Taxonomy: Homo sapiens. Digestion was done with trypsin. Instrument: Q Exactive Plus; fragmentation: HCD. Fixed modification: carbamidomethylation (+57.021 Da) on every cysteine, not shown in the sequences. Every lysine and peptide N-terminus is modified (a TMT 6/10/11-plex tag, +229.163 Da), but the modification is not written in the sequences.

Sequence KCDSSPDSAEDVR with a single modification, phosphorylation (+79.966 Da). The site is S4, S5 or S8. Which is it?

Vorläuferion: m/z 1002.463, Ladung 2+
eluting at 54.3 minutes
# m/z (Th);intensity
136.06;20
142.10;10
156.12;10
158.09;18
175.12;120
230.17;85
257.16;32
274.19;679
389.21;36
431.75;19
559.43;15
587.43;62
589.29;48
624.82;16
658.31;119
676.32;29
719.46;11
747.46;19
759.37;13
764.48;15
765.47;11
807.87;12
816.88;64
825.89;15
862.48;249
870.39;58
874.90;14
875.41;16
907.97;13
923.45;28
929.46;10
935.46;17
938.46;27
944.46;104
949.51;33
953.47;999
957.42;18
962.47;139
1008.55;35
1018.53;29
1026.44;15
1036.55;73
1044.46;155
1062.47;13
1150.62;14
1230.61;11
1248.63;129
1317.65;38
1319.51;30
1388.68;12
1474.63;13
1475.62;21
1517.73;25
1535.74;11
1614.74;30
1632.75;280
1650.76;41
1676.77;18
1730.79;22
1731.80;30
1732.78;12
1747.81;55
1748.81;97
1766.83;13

Ion evidence (b7++ at 624.82, b5 at 1036.55 and b7 at 1248.63) fits S8, not S5. It is S8, and not S4, that fits b4 at 949.51, b5 at 1036.55 and b7 at 1248.63. The modification is located at S8, i.e. KCDSSPDS(ph)AEDVR.

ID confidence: 99%
Assignments: y1 (175.12) | y2 (274.19) | y3 (389.21) | y5 (589.29) | b1 (587.43) | b2 (747.46) | b3 (862.48) | b4 (949.51) | b5 (1036.55) | b7 (1248.63) | b7++ (624.82) | y1-NH3 (158.09) | y2-NH3 (257.16) | y6-H3PO4 (658.31) | y8-H3PO4 (870.39) | y9-H3PO4 (957.42) | y10-H3PO4 (1044.46) | y12-H3PO4 (1319.51) | b5-H2O (1018.53) | b7-H2O (1230.61) | b8-H3PO4 (1317.65) | b9-H3PO4 (1388.68) | b10-H3PO4 (1517.73) | b10-H3PO4++ (759.37) | b11-H3PO4 (1632.75) | b11-H3PO4++ (816.88) | a1 (559.43) | a2 (719.46) | a5 (1008.55) | precursor-H3PO4++ (953.47) | whole tag (230.17)